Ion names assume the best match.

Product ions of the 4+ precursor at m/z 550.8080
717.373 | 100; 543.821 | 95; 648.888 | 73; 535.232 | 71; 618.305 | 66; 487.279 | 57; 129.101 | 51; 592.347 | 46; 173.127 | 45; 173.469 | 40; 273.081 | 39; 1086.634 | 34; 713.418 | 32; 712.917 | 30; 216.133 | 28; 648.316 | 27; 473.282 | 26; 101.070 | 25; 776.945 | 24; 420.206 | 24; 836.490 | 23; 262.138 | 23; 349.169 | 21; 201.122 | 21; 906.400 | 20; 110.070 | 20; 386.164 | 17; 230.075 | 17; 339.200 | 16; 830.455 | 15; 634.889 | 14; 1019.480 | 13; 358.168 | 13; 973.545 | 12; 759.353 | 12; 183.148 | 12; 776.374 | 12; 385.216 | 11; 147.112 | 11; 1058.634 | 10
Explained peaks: 262.138 -> y2 +KD; 349.169 -> y3 +S; 420.206 -> y4 +A; 535.232 -> y5 +D; 648.316 -> y6 +I; 776.374 -> y7 +Q; 385.216 -> b3 +LRD; 836.490 -> b7; 973.545 -> b8 +H; 487.279 -> b8²⁺; 1086.634 -> b9 +L; 543.821 -> b9²⁺; 592.347 -> b10²⁺ +P; 648.888 -> b11²⁺ +I; 712.917 -> b12²⁺ +Q; 776.945 -> b13²⁺ +Q; 759.353 -> y7-NH3; 1058.634 -> a9; 216.133 -> int SK; 339.200 -> int PLQ; 101.070 -> immonium Q; 110.070 -> immonium H; 713.418 -> b12²⁺ iso1
Call: LRDPLQLHLPIQQIDASKD - 0.99
Mods: none | Formula: C97H162N28O30 | Theoretical neutral mass: 2199.2012 Da | Precursor error: +0.8 ppm | Share of listed intensity explained: 58% | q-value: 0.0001 | Protein match: Calcium uniporter protein (ROHU_019903, A0A498N0B1) | Taxon: Labeo rohita | Neutral mass: 2199.203 Da | Order taken from the database: L1-D3, P4-L7, K18-D19

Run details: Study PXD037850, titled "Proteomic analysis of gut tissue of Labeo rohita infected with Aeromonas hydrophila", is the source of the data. The sample material stems from Labeo rohita. The sample: material: intestine tissue; treatment: vehicle (PBS injection); time: 48 hours post infection. The digestion used trypsin. The instrument in this experiment was Orbitrap Fusion; ions were fragmented by HCD.